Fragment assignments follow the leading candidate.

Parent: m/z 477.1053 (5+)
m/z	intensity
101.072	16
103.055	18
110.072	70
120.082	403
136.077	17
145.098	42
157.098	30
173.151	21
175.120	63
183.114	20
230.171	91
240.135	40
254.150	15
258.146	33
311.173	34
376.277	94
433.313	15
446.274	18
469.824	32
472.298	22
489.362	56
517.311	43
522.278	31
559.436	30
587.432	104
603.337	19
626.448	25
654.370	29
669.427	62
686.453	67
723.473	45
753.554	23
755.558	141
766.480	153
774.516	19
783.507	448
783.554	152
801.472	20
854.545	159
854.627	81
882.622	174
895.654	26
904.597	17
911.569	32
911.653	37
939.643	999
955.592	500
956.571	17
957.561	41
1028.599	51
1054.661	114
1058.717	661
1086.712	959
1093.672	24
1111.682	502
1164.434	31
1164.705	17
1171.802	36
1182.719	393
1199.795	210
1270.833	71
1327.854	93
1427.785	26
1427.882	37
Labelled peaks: 120.082 F immonium | 157.098 int(VG) | 175.120 y1 | 230.171 intact tag | 240.135 int(GVT-H2O) | 258.146 int(GVT) | 559.436 a1 | 587.432 b1 | 669.427 y4-NH3 | 686.453 y4 | 755.558 a3 | 766.480 y5-NH3 | 783.507 y5 | 783.554 b3 | 854.545 y6 | 854.627 a4 | 882.622 b4 | 911.653 a5 | 939.643 b5 | 955.592 y7 | 1054.661 y8 | 1058.717 a6 | 1086.712 b6 | 1093.672 y9-H2O | 1111.682 y9 | 1164.705 y10-H2O | 1171.802 a7 | 1182.719 y10 | 1199.795 b7 | 1270.833 b8 | 1327.854 b9
Suggested sequence: [TMT6plex]-K[TMT6plex]PVVGFIAGVTAPPGK[TMT6plex]R - almost certain
Modifications: a TMT 6/10/11-plex tag on the N-terminus, a TMT 6/10/11-plex tag on K1 and a TMT 6/10/11-plex tag on K16; Formula: C103[13C]12H192N25[15N]3O25; Calculated mass: 2380.4927 Da; Precursor error: -1.1 ppm; Intensity explained: 87%; Bond coverage: 13 of 16; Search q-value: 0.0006; Protein match: Succinate--CoA ligase [ADP-forming] subunit alpha (sucD, Q0KE74); Location: 233-249; Organism: Cupriavidus necator; Precursor neutral mass: 2380.490 Da

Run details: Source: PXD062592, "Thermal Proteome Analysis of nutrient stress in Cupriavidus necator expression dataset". The sample comes from Cupriavidus necator H16. The sample: strain: H16; material: cells. Proteins were subjected to digestion with trypsin. Acquired on Q Exactive. Fragment m/z values are singly charged equivalents where a charge could be assigned, and as recorded otherwise.